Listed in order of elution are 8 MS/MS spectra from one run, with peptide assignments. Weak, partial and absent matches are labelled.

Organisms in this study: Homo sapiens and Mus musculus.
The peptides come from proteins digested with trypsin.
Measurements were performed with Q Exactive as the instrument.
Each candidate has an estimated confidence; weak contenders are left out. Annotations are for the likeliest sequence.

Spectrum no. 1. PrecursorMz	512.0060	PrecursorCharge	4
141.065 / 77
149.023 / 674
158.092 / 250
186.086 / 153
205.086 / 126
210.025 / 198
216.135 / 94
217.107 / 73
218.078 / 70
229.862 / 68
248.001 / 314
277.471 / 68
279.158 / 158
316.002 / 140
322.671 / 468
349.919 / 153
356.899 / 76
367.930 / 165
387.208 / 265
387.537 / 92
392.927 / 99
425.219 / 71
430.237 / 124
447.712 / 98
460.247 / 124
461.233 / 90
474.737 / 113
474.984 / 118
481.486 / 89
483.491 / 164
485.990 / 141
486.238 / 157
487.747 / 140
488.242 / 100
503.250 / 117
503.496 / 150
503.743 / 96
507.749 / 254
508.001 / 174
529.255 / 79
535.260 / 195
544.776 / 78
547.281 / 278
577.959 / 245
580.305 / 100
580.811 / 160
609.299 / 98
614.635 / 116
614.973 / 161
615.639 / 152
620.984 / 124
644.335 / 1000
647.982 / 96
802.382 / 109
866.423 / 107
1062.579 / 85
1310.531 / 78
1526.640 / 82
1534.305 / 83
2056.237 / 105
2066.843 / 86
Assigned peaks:
460.25 y4
547.28 y5 +S
644.34 y6 +P
322.67 y6^2+
430.24 y8^2+ +SK
487.75 y9^2+ +D
580.31 y11^2+ +GK
387.21 y11^3+
802.38 y15^2+
535.26 y15^3+
866.42 y16^2+ +K
577.96 y16^3+
483.49 y18^4+ +AQ
186.09 b2 +NA
529.26 b15^3+
425.22 b4-NH3
158.09 a2
507.75 prec-NH3^4+
216.14 internal KS
508.00 prec-NH3^4+ 13C
Sequence: NAQKSNQN[Deamidated]GKDSKPSSTPR, probability 80% or NAQKSN[Deamidated]QNGKDSKPSSTPR, probability 15%
Same sequence; the site is what is uncertain.
Protein's organism: Homo sapiens

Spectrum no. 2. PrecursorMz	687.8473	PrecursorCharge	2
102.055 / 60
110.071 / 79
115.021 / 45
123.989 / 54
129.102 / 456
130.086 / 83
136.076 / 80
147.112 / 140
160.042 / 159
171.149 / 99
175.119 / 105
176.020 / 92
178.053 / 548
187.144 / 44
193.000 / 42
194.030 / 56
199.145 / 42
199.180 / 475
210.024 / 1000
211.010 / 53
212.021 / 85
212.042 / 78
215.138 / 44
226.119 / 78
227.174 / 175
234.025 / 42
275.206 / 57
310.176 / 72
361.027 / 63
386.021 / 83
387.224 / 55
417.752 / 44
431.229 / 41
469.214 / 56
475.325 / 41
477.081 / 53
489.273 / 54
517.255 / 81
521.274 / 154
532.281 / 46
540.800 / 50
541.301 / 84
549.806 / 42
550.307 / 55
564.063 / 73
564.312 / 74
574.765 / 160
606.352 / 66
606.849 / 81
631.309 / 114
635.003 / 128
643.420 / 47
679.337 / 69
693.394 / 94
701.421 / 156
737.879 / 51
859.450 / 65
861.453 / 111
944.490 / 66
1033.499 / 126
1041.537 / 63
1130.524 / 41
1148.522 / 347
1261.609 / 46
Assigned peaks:
147.11 y1 +K
275.21 y2 +K
475.33 y4 +SL
701.42 y6 +PE
861.45 y7 +C[Carbamidomethyl]
431.23 y7^2+
1033.50 y9 +GD
517.26 y9^2+
1148.52 y10 +N[Deamidated]
574.77 y10^2+
1261.61 y11 +L
631.31 y11^2+
227.17 b2 +LL
129.10 y1-H2O
130.09 y1-NH3
1130.52 y10-H2O
199.18 a2
679.34 prec-NH3^2+
102.06 immonium E
Sequence: LLN[Deamidated]GDC[Carbamidomethyl]PESLKK, probability 99%
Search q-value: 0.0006
Protein's organism: Homo sapiens

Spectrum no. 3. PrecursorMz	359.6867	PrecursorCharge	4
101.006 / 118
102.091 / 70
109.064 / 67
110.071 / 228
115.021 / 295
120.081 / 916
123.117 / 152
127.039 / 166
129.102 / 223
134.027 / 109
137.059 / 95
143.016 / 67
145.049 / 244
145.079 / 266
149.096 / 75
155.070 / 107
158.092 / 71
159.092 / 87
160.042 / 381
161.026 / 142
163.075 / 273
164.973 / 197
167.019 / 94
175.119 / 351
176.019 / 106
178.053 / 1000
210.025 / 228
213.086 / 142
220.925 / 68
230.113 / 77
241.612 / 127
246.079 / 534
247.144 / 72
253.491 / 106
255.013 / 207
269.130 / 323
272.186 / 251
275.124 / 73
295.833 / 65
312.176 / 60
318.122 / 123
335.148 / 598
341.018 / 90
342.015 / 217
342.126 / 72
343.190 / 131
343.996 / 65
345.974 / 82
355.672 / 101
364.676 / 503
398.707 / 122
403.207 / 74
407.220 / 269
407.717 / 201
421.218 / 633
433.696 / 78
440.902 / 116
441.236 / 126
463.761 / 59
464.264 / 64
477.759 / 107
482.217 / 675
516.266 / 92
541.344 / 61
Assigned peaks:
175.12 y1 +R
335.15 y2 +C[Carbamidomethyl]
482.22 y3 +F
241.61 y3^2+
516.27 b4
364.68 b6^2+ +PD
421.22 b7^2+ +L
477.76 b8^2+ +I
158.09 y1-NH3
318.12 y2-NH3
403.21 y6-H2O^2+
355.67 b6-H2O^2+
110.07 immonium H
120.08 immonium F
Sequence: [Acetyl]-AKHHPDLIFC[Carbamidomethyl]R, probability 80% or AK[Acetyl]HHPDLIFC[Carbamidomethyl]R, probability 5%
Same sequence; the site is what is uncertain.
Protein's organism: Homo sapiens

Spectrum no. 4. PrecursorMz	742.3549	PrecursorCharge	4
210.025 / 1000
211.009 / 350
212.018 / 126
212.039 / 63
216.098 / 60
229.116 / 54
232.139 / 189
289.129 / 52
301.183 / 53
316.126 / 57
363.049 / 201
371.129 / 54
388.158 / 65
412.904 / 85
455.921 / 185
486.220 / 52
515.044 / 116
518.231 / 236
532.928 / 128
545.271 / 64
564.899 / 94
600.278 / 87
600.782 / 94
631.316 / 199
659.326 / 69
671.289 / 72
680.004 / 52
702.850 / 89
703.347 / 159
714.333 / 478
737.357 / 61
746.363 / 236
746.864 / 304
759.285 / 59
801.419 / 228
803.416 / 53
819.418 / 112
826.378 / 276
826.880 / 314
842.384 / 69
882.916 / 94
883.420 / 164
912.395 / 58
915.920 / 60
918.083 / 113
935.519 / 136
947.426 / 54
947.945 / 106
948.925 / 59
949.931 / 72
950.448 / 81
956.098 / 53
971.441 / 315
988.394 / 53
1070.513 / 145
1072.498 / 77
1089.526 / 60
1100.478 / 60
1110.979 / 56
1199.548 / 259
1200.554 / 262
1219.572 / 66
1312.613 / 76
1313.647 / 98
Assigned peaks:
232.14 y2 +GR
518.23 y5 +GND
631.32 y6 +I
801.42 y8 +GI
1089.53 y10 +C[Carbamidomethyl]K
545.27 y10^2+
659.33 y12^2+ +VE
702.85 y13^2+ +S
746.36 y14^2+ +S
826.38 y15^2+ +C[Carbamidomethyl]
882.92 y16^2+ +L
947.43 y17^2+ +E
842.38 b7
971.44 b8 +E
486.22 b8^2+
1070.51 b9 +V
1199.55 b10 +E
600.28 b10^2+
1312.61 b11 +L
600.78 y11-H2O^2+
737.36 prec-NH3^4+
703.35 y13^2+ 13C
746.86 y14^2+ 13C
826.88 y15^2+ 13C
883.42 y16^2+ 13C
1200.55 b10 13C
Sequence: VLNDRDEEVELC[Carbamidomethyl]SSVEC[Carbamidomethyl]KGIIGNDGR picked at isotope +3, probability 99%
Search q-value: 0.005

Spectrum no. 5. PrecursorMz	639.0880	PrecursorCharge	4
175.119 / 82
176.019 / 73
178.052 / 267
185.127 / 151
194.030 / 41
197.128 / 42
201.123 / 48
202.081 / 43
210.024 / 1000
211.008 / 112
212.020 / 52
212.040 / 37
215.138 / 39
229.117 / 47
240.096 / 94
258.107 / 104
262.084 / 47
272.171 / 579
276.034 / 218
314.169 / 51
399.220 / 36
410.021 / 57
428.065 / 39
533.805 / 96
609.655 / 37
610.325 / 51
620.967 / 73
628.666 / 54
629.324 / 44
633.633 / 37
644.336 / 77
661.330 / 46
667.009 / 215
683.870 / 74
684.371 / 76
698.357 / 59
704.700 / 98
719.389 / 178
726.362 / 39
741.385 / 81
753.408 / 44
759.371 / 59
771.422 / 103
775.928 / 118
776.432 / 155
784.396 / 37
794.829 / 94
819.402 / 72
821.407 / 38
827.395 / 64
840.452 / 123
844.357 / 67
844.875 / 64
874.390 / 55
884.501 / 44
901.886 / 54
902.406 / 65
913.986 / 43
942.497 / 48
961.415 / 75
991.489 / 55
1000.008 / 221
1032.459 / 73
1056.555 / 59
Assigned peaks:
175.12 y1 +R
698.36 y6
399.22 y7^2+ +V
1056.56 y9 +MK
683.87 y12^2+ +GRP
719.39 y13^2+ +A
775.93 y14^2+ +L
840.45 y15^2+ +E
913.99 y16^2+ +F
609.66 y16^3+
942.50 y17^2+ +G
628.67 y17^3+
1000.01 y18^2+ +N[Deamidated]
667.01 y18^3+
704.70 y19^3+ +L
185.13 b2 +AL
314.17 b3 +E
991.49 y18-NH3^2+
684.37 y12^2+ 13C
776.43 y14^2+ 13C
Sequence: ALEQLN[Deamidated]GFELAGRPMKVGHVTER, probability 90%

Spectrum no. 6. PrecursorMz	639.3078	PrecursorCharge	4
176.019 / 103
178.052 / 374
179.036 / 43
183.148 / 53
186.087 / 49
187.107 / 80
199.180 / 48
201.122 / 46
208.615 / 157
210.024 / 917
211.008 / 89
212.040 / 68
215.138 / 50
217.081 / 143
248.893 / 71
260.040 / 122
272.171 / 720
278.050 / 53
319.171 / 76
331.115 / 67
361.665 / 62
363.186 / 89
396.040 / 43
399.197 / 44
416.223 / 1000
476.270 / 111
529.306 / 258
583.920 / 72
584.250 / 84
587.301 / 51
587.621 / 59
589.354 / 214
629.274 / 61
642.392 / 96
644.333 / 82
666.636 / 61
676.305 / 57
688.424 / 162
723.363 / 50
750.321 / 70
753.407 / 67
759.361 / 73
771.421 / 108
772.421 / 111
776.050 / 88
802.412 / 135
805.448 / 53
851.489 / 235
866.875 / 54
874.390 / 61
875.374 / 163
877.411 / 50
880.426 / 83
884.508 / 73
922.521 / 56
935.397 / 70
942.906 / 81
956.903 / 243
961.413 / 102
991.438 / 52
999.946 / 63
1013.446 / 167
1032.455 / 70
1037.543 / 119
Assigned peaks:
319.17 y3 +GSR
416.22 y4 +P
208.62 y4^2+
529.31 y5 +L
642.39 y6 +I
805.45 y7 +Y
999.95 y17^2+
802.41 b7
875.37 b15^2+
583.92 b15^3+
956.90 b16^2+ +Y
1013.45 b17^2+ +I
399.20 y4-NH3
991.44 y17-NH3^2+
866.88 b15-NH3^2+
584.25 b15^3+ 13C
Sequence: KKGLEMDPIDC[Carbamidomethyl]TPPEYILPGSR plus a potassium ion in place of a proton (+37.956 Da), site not determined, probability 40%

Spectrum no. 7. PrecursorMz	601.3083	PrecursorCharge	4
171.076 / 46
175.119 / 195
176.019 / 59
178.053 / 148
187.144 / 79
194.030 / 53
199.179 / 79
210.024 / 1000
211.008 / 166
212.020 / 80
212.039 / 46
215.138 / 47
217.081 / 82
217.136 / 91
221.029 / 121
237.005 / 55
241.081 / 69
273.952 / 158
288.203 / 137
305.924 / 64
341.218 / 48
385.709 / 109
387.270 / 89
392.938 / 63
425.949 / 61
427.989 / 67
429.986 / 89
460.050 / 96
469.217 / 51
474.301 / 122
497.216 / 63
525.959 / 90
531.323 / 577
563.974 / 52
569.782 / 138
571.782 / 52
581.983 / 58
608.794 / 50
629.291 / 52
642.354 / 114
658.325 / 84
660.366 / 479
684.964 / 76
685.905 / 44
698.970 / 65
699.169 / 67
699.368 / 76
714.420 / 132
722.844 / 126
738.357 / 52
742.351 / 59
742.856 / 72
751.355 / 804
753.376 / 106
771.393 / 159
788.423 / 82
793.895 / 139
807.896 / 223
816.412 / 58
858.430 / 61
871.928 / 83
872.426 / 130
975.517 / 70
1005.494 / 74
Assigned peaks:
175.12 y1 +R
288.20 y2 +L
387.27 y3 +V
474.30 y4 +S
531.32 y5 +G
660.37 y6 +E
788.42 y7 +Q
497.22 b4
608.79 b10^2+
658.33 b11^2+ +V
722.84 b12^2+ +E
751.36 b13^2+ +G
807.90 b14^2+ +L
871.93 b15^2+ +Q
642.35 y6-H2O
771.39 y7-NH3
385.71 y7-H2O^2+
742.35 b13-H2O^2+
217.14 a2
217.08 internal SE
742.86 b13-H2O^2+ 13C
872.43 b15^2+ 13C
Sequence: MLDHFSELRSVEGLQEGSVLR, probability 99%
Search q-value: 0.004
Protein's organism: Mus musculus
Specificity: one end was not made by the enzyme

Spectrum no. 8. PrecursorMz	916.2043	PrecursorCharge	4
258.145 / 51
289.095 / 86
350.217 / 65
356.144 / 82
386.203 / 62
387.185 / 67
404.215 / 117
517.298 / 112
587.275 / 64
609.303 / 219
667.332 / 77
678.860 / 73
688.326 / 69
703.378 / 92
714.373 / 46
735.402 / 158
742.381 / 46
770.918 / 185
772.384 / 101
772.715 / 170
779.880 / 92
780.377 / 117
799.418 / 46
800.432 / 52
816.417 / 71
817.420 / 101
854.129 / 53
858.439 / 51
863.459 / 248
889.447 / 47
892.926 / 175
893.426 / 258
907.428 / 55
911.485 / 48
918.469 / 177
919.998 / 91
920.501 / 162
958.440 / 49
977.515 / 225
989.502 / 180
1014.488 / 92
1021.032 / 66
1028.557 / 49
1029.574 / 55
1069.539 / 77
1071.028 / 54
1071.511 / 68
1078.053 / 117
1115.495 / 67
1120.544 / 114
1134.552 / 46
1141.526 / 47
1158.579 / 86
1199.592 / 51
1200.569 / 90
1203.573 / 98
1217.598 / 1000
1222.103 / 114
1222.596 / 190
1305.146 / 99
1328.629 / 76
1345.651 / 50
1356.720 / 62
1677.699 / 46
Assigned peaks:
404.22 y3 +QEK
517.30 y4 +I
703.38 y5 +W
817.42 y6 +N
918.47 y7 +T
989.50 y8 +A
1120.54 y9 +M
1217.60 y10 +P
609.30 y10^2+
1345.65 y11 +Q
587.28 b5
688.33 b6 +T
816.42 b7 +K
1356.72 b12
678.86 b12^2+
735.40 b13^2+ +L
770.92 b14^2+ +A
863.46 b16^2+ +GQ
920.00 b17^2+ +L
977.52 b18^2+ +D
1021.03 b19^2+ +S
1078.05 b20^2+ +N
772.38 b21^3+ +C[Carbamidomethyl]
1222.10 b22^2+ +Q
258.15 y2-H2O
386.20 y3-H2O
387.19 y3-NH3
1199.59 y10-H2O
1200.57 y10-NH3
1328.63 y11-NH3
911.49 b17-NH3^2+
1069.54 b20-NH3^2+
289.10 internal C[Carbamidomethyl]Q
772.72 b21^3+ 13C
920.50 b17^2+ 13C
1222.60 b22^2+ 13C
Sequence: RAETETKVLQEALAGQLDSNC[Carbamidomethyl]QPMATNWIQEK picked at isotope +2, probability 98%
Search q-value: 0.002
Protein's organism: Homo sapiens